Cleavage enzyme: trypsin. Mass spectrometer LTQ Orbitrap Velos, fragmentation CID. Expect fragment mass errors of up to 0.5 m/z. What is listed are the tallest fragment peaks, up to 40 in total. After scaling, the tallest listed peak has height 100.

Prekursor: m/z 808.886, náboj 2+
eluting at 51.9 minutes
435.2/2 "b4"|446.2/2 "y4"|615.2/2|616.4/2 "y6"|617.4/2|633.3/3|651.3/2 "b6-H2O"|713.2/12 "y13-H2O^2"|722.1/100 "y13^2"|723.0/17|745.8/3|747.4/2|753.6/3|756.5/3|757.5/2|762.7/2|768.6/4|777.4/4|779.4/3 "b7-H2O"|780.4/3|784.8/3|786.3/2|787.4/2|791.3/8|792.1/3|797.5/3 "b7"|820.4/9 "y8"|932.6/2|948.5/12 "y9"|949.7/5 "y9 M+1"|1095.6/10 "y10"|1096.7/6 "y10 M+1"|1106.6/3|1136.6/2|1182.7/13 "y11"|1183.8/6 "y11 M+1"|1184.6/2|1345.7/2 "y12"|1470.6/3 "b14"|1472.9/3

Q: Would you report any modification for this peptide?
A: Yes, this peptide has oxidation on M9.

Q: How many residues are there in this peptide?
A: The peptide is 15 residues long.

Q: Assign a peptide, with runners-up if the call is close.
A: SSPYSFQGM[+15.9949]GLEGLK
Estimated confidence: confident